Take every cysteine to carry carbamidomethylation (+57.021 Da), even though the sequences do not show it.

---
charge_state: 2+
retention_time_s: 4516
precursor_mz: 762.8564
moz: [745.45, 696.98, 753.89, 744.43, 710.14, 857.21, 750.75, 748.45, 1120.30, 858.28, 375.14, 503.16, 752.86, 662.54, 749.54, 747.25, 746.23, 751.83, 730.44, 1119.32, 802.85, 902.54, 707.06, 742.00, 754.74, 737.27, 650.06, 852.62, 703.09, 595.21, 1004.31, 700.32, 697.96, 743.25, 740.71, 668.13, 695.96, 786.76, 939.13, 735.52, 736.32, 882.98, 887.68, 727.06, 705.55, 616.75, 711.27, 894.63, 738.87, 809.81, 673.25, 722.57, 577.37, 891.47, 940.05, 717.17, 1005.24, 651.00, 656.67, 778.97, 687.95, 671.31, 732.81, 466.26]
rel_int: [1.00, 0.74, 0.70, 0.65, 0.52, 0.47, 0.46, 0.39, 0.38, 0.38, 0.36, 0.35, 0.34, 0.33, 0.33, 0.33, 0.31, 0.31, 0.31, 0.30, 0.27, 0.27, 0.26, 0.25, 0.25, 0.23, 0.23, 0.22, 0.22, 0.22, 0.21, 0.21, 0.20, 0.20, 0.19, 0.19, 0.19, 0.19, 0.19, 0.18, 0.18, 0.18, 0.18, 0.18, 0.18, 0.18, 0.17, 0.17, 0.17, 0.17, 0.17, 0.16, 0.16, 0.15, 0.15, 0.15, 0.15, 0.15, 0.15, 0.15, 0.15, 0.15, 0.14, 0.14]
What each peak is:
375.14  y3 +SLR
595.21  y5 +GY
710.14  y6 +D
857.21  y7 +F
1004.31  y8 +F
1119.32  y9 +D
616.75  y10^2 +I
668.13  b5
650.06  b5-H2O
503.16  b4-H2O or y8^2
753.89  parent-H2O^2
711.27  y6 isotope
1005.24  y8 isotope
Sequence: EYIDFFDGYSLR
Est. probability: 0.99
PTMs: none; Elemental formula: C72H97N15O22; Precursor mass error: +3.3 ppm; Cleavages seen: 7 of 11; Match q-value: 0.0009

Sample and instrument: Peptides were produced with trypsin as the protease. Ions fragmented via CID. Fragment masses are of low resolution, good to about 0.5 m/z.